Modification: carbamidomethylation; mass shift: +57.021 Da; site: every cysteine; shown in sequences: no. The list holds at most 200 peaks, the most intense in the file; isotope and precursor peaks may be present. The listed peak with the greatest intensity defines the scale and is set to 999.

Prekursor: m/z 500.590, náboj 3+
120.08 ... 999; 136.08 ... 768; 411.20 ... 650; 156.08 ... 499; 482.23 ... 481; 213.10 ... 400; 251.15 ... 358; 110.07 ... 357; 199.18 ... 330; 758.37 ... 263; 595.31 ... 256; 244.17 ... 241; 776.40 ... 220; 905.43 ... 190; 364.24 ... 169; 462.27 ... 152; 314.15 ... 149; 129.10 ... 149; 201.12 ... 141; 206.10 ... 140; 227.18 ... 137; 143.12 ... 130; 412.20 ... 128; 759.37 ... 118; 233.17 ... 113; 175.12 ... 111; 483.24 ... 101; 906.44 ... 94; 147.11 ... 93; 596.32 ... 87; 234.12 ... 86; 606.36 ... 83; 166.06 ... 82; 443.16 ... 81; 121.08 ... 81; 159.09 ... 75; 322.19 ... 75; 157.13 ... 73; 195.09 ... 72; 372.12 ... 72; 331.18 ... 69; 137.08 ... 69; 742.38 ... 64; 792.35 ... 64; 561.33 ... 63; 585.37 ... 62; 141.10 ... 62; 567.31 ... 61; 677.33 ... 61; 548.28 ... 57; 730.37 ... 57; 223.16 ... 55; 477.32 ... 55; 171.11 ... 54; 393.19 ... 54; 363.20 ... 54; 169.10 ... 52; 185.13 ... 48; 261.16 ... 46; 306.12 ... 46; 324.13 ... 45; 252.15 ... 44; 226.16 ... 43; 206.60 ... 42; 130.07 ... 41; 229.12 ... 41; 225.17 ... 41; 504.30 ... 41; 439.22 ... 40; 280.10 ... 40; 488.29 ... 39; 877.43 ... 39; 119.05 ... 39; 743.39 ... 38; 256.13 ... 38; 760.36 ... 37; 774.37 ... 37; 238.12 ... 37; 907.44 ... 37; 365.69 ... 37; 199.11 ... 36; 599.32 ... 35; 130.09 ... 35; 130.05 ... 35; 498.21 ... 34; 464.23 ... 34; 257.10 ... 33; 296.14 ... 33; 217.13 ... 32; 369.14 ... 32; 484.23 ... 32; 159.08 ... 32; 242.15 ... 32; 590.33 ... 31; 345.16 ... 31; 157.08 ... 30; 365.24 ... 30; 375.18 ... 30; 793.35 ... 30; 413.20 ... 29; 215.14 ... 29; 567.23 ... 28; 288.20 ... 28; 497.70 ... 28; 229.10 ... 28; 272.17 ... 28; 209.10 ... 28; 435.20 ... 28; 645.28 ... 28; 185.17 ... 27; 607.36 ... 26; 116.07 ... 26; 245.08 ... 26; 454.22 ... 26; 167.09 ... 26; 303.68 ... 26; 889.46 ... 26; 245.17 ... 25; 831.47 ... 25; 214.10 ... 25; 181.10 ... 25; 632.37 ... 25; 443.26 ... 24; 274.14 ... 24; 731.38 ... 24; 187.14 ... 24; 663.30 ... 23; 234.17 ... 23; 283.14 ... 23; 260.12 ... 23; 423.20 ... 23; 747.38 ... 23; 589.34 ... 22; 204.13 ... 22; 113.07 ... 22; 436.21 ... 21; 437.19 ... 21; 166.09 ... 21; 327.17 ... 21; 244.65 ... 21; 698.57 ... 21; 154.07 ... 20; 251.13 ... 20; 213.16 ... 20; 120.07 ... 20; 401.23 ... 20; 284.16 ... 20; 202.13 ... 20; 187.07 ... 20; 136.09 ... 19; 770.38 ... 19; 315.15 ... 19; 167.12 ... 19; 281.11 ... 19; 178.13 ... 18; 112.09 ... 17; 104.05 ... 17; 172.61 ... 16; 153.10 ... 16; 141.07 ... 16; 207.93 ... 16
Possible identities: {"IHACLYFIAPTGH": 0.99}
Molecular formula: C70H102N18O17S
Matched intensity: 61%
Bonds covered: 10 of 12
Protein: Septin-11 (Septin11, Q8C1B7)
Residues: 147-159
Species: Mus musculus
Specificity: one end was not made by the enzyme
What each peak is:
* 110.07 = imm(H)
* 120.08 = imm(F)
* 121.08 = imm(F) M+1
* 136.08 = imm(Y)
* 137.08 = imm(Y) M+1
* 141.07 = internal-TG-H2O
* 141.10 = internal-AP-CO
* 156.08 = y1
* 157.08 = y1 M+1
* 157.13 = internal-IA-CO
* 159.08 = internal-TG
* 169.10 = internal-AP
* 171.11 = internal-PT-CO
* 181.10 = internal-PT-H2O
* 185.13 = internal-IA
* 195.09 = y2-H2O
* 199.11 = internal-PT
* 206.10 = y4++
* 206.60 = y4++ M+1
* 209.10 = internal-HA
* 213.10 = y2
* 214.10 = y2 M+1
* 223.16 = a2
* 233.17 = internal-FI-CO
* 234.17 = internal-FI-CO M+1
* 238.12 = internal-PTG-H2O
* 251.15 = b2
* 252.15 = b2 M+1
* 256.13 = internal-PTG
* 261.16 = internal-FI
* 296.14 = y3-H2O
* 314.15 = y3
* 315.15 = y3 M+1
* 322.19 = b3
* 327.17 = internal-APTG
* 345.16 = internal-ACL
* 369.14 = internal-HAC
* 393.19 = y4-H2O
* 411.20 = y4
* 412.20 = y4 M+1
* 413.20 = y4 M+2
* 464.23 = y5-H2O
* 482.23 = y5
* 483.24 = y5 M+1
* 567.31 = a5
* 595.31 = b5
* 596.32 = b5 M+1
* 730.37 = a6
* 731.38 = a6 M+1
* 742.38 = y7
* 743.39 = y7 M+1
* 758.37 = b6
* 759.37 = b6 M+1
* 905.43 = b7
* 906.44 = b7 M+1
* 907.44 = b7 M+2

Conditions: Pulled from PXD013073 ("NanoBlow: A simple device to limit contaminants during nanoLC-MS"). Sample organism: Mus musculus. The sample: material: brain tryptic digest; dose: 100 ng peptide injected. The proteins were cleaved with trypsin. Instrument: Q Exactive; fragmentation: HCD.